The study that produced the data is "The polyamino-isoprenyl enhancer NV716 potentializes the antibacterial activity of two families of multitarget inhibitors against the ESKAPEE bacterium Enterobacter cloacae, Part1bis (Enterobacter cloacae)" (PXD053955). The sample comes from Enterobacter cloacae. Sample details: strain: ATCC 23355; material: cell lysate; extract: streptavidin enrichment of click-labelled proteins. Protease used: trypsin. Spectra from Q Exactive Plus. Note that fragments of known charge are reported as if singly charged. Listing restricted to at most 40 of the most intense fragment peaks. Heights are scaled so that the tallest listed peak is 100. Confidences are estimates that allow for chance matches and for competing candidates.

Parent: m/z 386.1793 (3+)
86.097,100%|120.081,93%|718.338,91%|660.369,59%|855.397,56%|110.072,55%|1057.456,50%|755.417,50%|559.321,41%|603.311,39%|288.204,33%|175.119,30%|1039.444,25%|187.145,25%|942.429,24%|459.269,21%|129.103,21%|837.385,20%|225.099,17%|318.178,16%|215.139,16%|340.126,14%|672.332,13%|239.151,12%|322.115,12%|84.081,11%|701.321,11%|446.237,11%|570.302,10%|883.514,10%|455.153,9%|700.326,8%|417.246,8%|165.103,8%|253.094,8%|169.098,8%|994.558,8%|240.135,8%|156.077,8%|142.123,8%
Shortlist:
- VDSHN[Deamidated]GEELR [0.99]
Modified residues: deamidation on N5; Elemental formula: C46H73N15O20; Error: +0.4 ppm; Intensity explained: 56%; Cleavages seen: 8 of 9; Precursor neutral mass: 1155.516 Da; Order not shown by the fragments: G6-E7
Fragment ions:
86.097	imm L/I
718.338	y(6)
855.397	y(7)
110.072	imm H
1057.456	y(9)
603.311	y(5)
288.204	y(2)
175.119	y(1)
1039.444	y(9)-H2O
942.429	y(8)
837.385	y(7)-H2O
225.099	internal SH
340.126	internal DSH
322.115	internal DSH-H2O
455.153	internal DSHN[Deamidated]
700.326	y(6)-H2O
417.246	y(3)
253.094	internal HN[Deamidated]